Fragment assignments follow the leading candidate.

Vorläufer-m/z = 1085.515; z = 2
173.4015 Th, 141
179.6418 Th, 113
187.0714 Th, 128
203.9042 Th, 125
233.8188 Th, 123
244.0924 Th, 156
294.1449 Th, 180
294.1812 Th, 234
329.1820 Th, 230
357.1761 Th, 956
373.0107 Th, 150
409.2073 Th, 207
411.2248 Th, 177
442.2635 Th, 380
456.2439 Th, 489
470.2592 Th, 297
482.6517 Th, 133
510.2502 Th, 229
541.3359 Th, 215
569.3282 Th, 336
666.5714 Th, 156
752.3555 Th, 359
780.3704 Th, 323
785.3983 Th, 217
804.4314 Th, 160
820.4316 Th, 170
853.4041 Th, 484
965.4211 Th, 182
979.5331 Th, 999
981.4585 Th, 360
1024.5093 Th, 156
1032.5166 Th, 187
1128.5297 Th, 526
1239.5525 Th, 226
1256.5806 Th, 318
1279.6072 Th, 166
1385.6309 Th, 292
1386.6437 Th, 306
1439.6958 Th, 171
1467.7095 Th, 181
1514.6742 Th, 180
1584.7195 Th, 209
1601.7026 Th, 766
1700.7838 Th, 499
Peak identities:
187.0714	int GE
244.0924	int GGE
294.1812	y2+
329.1820	a4+
357.1761	b4+
409.2073	y3+
442.2635	a5+
470.2592	b5+
510.2502	y4+
541.3359	a6+
569.3282	b6+
752.3555	y6+
785.3983	b8+
853.4041	y7+
981.4585	y8+
1128.5297	y9+
1239.5525	y10-NH3+
1256.5806	y10+
1385.6309	y11+
1386.6437	y11+ isotope
1514.6742	y12+
1601.7026	y13+
1700.7838	y14+
Candidate: LGGEIVSEEQFQTNQTDFK, very strong, 99%
Molecular formula: C94H144N24O35 | Calculated monoisotopic mass: 2169.0226 Da | Share of listed intensity explained: 63% | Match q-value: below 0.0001 | Source protein: ABC transporter substrate-binding protein (WMQ36_23140, A0ABV1DDN5) | Residues: 194-212 | Organism: Enterocloster hominis | Precursor neutral mass: 2169.015 Da | Stretches of unproven order: L1-E4, N14-Q15, F18-K19

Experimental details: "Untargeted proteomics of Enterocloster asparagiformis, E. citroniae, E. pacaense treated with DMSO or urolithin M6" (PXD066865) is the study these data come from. Study of urolithin metabolism by gut Enterocloster species. Cultures of E. asparagiformis, E. citroniae and E. pacaense were treated with urolithin M6 or DMSO vehicle, and untargeted proteomics was used to find proteins induced by the urolithin, leading to a 10-hydroxy urolithin dehydroxylase operon (uxd). Protease for the digest: trypsin. Spectra were acquired on Orbitrap Fusion.